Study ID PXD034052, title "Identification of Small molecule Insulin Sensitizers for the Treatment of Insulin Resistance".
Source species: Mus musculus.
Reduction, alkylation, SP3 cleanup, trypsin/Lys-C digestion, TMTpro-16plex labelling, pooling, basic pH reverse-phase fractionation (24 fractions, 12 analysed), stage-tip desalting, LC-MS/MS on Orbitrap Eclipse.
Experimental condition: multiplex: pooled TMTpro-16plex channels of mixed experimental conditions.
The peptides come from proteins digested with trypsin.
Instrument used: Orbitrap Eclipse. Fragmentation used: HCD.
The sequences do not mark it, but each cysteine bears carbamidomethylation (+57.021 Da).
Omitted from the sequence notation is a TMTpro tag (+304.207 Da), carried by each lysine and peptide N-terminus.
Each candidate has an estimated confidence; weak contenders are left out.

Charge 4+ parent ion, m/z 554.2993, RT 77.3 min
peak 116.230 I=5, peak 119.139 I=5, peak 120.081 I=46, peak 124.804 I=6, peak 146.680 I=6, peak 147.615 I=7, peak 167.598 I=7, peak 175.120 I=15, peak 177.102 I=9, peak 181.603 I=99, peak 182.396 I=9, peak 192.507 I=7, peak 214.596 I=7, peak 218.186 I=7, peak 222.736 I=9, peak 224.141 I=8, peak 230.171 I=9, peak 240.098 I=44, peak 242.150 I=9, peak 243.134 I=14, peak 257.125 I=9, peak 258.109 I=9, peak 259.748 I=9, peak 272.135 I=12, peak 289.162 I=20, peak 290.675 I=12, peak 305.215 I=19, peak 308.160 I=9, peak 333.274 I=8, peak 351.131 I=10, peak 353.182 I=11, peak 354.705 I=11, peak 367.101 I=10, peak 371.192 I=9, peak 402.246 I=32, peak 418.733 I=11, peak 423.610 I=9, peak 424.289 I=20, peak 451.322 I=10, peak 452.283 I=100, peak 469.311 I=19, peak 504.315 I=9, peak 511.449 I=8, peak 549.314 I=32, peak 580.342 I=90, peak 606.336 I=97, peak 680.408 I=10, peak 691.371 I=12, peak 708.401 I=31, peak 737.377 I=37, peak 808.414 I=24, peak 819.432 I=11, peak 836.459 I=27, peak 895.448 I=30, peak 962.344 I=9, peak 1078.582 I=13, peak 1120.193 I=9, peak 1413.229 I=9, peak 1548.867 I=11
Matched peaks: {"175.120": "y1", "289.162": "y2", "402.246": "y3", "549.314": "y4", "606.336": "y5", "737.377": "y6", "808.414": "y7", "895.448": "y8", "452.283": "b1", "580.342": "b2", "708.401": "b3", "836.459": "b4", "1078.582": "b6", "272.135": "y2-17", "691.371": "b3-17", "819.432": "b4-17", "424.289": "a1", "680.408": "a3", "240.098": "int. EQ-18", "242.150": "int. QL", "243.134": "int. LE", "257.125": "int. QQ", "258.109": "int. EQ", "353.182": "int. QLE-18", "371.192": "int. QLE", "120.081": "immonium F", "305.215": "tag ion"}
Top hit: FQQQLEQLSAMGFLNR
Confidence: very strong, 99%
Other candidates: none in contention
PTMs: only the fixed ones; Formula: C92[13C]7H157N25[15N]2O28S; Monoisotopic mass: 2213.1588 Da; Precursor error: +4.2 ppm; Backbone bonds with an ion: 13 of 15; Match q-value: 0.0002; Neutral mass: 2213.168 Da